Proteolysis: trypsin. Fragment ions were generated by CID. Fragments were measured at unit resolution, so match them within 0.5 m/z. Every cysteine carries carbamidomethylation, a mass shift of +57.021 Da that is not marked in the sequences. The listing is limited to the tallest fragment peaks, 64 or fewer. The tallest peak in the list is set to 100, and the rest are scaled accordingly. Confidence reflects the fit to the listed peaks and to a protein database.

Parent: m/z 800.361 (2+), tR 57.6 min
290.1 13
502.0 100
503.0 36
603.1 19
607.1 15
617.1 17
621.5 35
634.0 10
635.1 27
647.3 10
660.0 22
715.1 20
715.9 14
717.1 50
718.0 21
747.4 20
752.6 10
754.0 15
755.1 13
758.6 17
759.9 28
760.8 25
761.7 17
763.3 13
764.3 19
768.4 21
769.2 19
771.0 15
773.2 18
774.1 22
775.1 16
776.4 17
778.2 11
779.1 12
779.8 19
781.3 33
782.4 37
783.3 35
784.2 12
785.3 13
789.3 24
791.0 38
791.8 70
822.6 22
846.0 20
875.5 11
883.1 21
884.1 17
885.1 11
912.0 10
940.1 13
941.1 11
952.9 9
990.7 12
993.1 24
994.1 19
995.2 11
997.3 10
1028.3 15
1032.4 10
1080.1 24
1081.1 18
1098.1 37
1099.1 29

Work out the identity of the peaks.
502.0: y4
603.1: y5 +T
660.0: y6 +G
717.1: y7 +G
846.0: y8 +E
993.1: y9 +F
715.1: y12²⁺ +YCI
607.1: b5
754.0: b6 +F
883.1: b7 +E
940.1: b8 +G
997.3: b9 +G
791.0: parent-H2O²⁺
503.0: y4+i
718.0: y7+i
994.1: y9+i

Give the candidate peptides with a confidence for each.
GIYCIFEGGTPDDR
Confidence: confident